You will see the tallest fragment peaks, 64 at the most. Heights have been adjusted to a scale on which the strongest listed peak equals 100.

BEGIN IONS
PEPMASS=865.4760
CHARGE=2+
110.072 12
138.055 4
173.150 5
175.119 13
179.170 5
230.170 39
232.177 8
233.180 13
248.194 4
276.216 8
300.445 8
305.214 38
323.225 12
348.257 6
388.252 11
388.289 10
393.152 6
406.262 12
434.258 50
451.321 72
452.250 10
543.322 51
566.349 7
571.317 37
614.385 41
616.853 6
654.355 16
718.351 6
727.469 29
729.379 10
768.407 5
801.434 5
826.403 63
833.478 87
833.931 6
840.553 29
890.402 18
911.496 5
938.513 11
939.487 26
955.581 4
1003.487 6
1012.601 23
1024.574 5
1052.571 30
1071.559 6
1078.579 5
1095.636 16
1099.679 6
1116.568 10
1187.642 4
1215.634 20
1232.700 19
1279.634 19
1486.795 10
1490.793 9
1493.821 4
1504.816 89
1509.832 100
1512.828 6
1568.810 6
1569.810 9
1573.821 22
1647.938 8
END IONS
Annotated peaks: 451.321 y1, 614.385 y2, 727.469 y3, 840.553 y4, 955.581 y5, 1012.601 y6, 434.258 b1, 571.317 b2, 718.351 b3, 890.402 b5, 1003.487 b6, 1116.568 b7, 1279.634 b8, 1095.636 y7-CH4SO, 1232.700 y8-CH4SO, 654.355 b3-CH4SO, 826.403 b5-CH4SO, 939.487 b6-CH4SO, 1052.571 b7-CH4SO, 1215.634 b8-CH4SO, 406.262 a1, 543.322 a2, 833.478 precursor-CH4SO++, 110.072 H immonium, 305.214 intact tag
Candidate: (+304.21)-EHM(+15.99)GDILYK(+304.21) [0.99]
Modifications: a TMTpro tag on the N-terminus, oxidation on M3 and a TMTpro tag on K9
Molecular formula: C65[13C]14H126N14[15N]4O22S
Precursor mass error: +0.5 ppm
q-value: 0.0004
Source protein: V-type proton ATPase catalytic subunit A (ATP6V1A, P38606)
Organism: Homo sapiens

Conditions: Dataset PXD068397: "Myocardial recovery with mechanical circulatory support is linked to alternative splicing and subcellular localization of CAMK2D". The sample was obtained from Homo sapiens. Proteins were digested with trypsin. MS used: Q Exactive HF-X. Fragment peaks have been charge-reduced to 1+ wherever their charge could be determined.